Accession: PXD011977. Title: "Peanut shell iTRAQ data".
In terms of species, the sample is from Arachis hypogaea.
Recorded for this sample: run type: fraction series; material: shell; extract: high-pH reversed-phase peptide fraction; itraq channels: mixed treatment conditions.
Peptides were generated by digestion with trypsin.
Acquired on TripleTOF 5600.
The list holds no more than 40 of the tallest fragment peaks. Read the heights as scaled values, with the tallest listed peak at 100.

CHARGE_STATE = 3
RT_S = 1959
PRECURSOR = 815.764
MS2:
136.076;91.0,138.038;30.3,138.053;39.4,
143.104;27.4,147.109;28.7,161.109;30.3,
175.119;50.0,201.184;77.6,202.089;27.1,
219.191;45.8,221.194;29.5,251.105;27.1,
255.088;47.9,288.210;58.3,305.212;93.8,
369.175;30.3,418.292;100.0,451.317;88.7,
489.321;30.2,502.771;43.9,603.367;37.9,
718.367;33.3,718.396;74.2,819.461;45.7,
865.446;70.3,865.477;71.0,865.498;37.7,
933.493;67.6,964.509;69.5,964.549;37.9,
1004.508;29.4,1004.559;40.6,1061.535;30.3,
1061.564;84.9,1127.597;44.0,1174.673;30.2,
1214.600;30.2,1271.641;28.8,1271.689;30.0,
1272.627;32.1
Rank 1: [+304.2054]-IANDTNAGLGSYVFTNSIQR
Certainty: 0.99
Mods: an iTRAQ 8-plex tag on the N-terminus
Chemical formula: C99[13C]7H169N30[15N]O35
Intensity explained: 46%
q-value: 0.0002
Neutral mass: 2444.270 Da
Explained peaks: 136.076 -> immonium Y | 175.119 -> y1 | 305.212 -> whole tag | 418.292 -> b1 | 603.367 -> b3 | 718.396 -> b4 | 819.461 -> b5 | 865.446 -> y7 | 933.493 -> b6 | 964.509 -> y8 | 1061.564 -> b8 | 1127.597 -> y9 | 1214.600 -> y10 | 1271.641 -> y11